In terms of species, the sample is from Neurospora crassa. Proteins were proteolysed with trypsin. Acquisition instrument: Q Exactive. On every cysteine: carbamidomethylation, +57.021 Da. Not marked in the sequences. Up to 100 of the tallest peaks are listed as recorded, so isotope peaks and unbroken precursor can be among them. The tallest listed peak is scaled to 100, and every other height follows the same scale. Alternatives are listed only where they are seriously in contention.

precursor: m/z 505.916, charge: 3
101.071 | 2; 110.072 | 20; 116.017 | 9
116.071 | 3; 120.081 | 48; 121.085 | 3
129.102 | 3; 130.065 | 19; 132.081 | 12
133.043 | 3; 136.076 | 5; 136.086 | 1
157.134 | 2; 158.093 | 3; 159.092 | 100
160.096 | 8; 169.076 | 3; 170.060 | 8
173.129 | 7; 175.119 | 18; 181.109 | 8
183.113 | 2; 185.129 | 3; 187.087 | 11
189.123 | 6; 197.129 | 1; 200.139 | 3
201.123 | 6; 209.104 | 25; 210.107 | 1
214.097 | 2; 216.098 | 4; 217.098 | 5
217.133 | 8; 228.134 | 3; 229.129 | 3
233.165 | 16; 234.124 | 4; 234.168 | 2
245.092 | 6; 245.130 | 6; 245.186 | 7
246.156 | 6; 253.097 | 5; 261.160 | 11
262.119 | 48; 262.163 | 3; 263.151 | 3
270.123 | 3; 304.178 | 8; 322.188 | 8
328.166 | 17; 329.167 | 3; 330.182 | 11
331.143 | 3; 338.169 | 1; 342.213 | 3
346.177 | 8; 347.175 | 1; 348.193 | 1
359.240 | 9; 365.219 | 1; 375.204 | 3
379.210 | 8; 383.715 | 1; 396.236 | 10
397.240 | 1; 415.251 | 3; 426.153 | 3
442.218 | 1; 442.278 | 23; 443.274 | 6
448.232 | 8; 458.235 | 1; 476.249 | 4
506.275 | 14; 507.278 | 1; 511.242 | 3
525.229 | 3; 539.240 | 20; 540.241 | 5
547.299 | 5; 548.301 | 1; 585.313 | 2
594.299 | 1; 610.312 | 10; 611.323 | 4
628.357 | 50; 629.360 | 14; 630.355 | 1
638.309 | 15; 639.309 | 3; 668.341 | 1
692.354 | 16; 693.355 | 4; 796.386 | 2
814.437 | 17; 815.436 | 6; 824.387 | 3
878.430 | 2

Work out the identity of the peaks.
y1 175.119, y2 246.156, y3 359.240, y5 692.354, y6 878.430, b2 209.104, b3 322.188, b4 379.210, b5 539.240, b5²⁺ 270.123, b6 638.309, b7 824.387, y1-NH3 158.093, y2-NH3 229.129, y3-NH3 342.213, y4-CH4SO 442.278, y4-NH3²⁺ 245.130, y5-CH4SO 628.357, y5-NH3²⁺ 338.169, y6-CH4SO 814.437, b3-H2O 304.178, a2 181.109, a5 511.242, a6 610.312, internal IGC 331.143, imm(H) 110.072, imm(C(cam)) 133.043, imm(W) 159.092, imm(W)+i 160.096, b2+i 210.107, b5+i 540.241, y5-CH4SO+i 629.360, b6+i 639.309, y5+i 693.355, y6-CH4SO+i 815.436

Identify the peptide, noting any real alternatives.
- HAIGCVWWM[Oxidation]LAR | very strong

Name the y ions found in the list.
y1, y2, y3, y5 and y6.